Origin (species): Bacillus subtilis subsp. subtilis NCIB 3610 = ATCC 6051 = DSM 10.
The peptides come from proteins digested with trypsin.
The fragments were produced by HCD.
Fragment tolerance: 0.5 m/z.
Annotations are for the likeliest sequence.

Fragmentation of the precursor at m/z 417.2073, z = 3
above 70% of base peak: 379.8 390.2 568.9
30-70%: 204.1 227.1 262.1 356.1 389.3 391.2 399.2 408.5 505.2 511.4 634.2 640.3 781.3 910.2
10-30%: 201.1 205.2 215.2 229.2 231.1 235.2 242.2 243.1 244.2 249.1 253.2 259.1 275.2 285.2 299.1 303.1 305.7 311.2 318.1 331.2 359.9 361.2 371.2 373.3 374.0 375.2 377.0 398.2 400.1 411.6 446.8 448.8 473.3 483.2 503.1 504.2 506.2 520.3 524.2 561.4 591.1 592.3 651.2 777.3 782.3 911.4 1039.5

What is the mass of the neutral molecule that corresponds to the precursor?
The neutral mass is 1248.600 Da, from (m/z − 1.00728) × 3.

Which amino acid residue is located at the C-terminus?
K, lysine.

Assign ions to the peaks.
303.1 y2
390.2 y3
505.2 y4
253.2 y4(2+)
634.2 y5
318.1 y5(2+)
781.3 y6
910.2 y7
1039.5 y8
520.3 y8(2+)
568.9 y9(2+)
379.8 y9(3+)
373.3 b6(2+)
285.2 y2-18
506.2 y4 isotope
782.3 y6 isotope
911.4 y7 isotope

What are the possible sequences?
#1 LPEEFEDSRK (99%)

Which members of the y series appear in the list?
y2, y3, y4, y5, y6, y7, y8 and y9.

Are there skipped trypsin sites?
1, C-terminal to R9.

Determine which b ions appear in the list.
b6.